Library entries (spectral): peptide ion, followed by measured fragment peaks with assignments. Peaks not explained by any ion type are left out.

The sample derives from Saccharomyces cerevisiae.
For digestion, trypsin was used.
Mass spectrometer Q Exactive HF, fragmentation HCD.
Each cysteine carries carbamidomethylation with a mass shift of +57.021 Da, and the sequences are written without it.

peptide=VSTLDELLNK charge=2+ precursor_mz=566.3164
129.102, 92 = y1-H2O
130.086, 23 = y1-NH3
147.113, 43 = y1
159.113, 45 = a2
169.097, 14 = b2-H2O
187.108, 34 = b2
261.156, 40 = y2
358.161, 32 = int LDE
374.241, 28 = y3
471.242, 15 = int LDEL
487.322, 23 = y4
616.368, 31 = y5
731.393, 100 = y6
844.479, 50 = y7
945.525, 58 = y8
1032.557, 64 = y9
Est. probability: 99%

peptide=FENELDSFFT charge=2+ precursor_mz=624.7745
120.067, 13 = y1
120.081, 100 = Imm-F
201.124, 2 = int LD-CO
207.113, 2 = int SF-CO
215.139, 1 = int EL-CO
216.098, 1 = int EN-CO
226.083, 2 = int EN-H2O
229.118, 1 = int LD
235.108, 2 = int SF
243.135, 1 = int EL
244.093, 7 = int EN
249.123, 16 = a2
267.132, 10 = y2
277.118, 7 = b2
295.145, 2 = int FF
332.124, 3 = int DSF-H2O
339.166, 1 = int NEL-H2O
350.135, 2 = int DSF
355.124, 1 = int ENE-H2O
357.177, 3 = int NEL
364.164, 1 = int SFF-H2O
373.136, 2 = int ENE
382.175, 1 = int SFF
391.161, 4 = b3
396.191, 2 = y3-H2O
472.205, 2 = int NELD
520.203, 4 = b4
598.250, 2 = y5-H2O
633.284, 2 = b5
748.318, 2 = b6
817.334, 2 = b7-H2O
818.325, 2 = b7-NH3
835.344, 3 = b7
982.418, 1 = b8
Est. probability: 99%

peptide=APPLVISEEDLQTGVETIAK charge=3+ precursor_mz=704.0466
129.103, 23 = y1-H2O
141.102, 45 = a2
147.113, 16 = y1
159.077, 9 = int TG
169.097, 33 = b2
183.149, 15 = int PL-CO
187.144, 8 = int TI-CO
201.124, 20 = y2-NH3
211.144, 23 = int PL
215.139, 10 = int TI
217.082, 14 = int SE
218.150, 18 = y2
229.118, 10 = int DL
242.150, 10 = int LQ
245.078, 8 = int ED
266.151, 11 = b3
308.197, 12 = int PPL
310.213, 23 = int PLV
331.235, 11 = y3
379.232, 20 = b4
407.267, 21 = int PPLV
432.282, 22 = y4
450.309, 10 = a5
461.152, 18 = int SEED
464.758, 18 = y9-H2O^2
478.303, 56 = b5
520.350, 19 = int PPLVI
561.327, 29 = y5
563.392, 8 = a6
591.389, 51 = b6
678.416, 8 = b7
717.417, 79 = y7
807.462, 15 = b8
818.463, 100 = y8
928.519, 16 = y9-H2O
929.498, 36 = y9-NH3
936.503, 9 = b9
946.520, 33 = y9
1051.531, 79 = b10
Est. probability: 98%

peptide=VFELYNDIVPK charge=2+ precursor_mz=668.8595
120.081, 96 = Imm-F
129.103, 25 = y1-H2O
130.087, 7 = y1-NH3
136.076, 21 = Imm-Y
147.113, 18 = y1
197.129, 7 = int VP
215.140, 11 = int EL-CO
219.149, 100 = a2
226.155, 12 = y2-H2O
243.133, 7 = int EL
244.166, 78 = y2
247.145, 56 = b2
249.124, 10 = int FE-CO
277.119, 23 = int FE
343.162, 13 = int NDI
343.234, 18 = y3
376.186, 26 = b3
390.203, 7 = int FEL
393.140, 16 = int YND
442.229, 9 = int NDIV
456.318, 5 = y4
506.225, 21 = int LYND
571.345, 6 = y5
685.393, 13 = y6
848.452, 29 = y7
961.539, 22 = y8
1090.580, 25 = y9
Est. probability: 99%